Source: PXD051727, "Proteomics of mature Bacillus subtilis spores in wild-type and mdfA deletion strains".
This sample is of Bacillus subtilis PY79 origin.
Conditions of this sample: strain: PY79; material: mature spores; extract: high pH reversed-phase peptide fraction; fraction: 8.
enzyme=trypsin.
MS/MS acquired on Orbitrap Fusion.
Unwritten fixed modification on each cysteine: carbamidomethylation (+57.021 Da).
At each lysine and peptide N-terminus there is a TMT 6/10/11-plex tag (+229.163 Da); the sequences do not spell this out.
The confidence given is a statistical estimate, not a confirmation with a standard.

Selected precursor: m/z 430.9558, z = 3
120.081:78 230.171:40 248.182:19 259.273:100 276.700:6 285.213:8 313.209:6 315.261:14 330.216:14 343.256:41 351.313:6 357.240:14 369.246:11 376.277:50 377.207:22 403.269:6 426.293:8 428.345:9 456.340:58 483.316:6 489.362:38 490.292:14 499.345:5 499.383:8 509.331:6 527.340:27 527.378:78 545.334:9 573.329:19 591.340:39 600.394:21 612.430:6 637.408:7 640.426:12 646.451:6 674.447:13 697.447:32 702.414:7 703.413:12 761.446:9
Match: LIAFQLK 0.99
Modifications: only the fixed ones
Theoretical neutral mass: 1289.8477 Da
Intensity explained: 51%
Bonds covered: 6 of 6
Protein match: Uncharacterized protein SkfG (skfG, O31429)
Location: 161-167
Precursor neutral mass: 1289.846 Da
Stretches of unproven order: none
Labelled peaks: 376.277 y1+; 489.362 y2+; 343.256 b1+; 456.340 b2+; 527.378 b3+; 674.447 b4+; 600.394 y3-NH3+; 315.261 a1+; 428.345 a2+; 499.383 a3+; 646.451 a4+; 120.081 Imm-F; 230.171 cleaved tag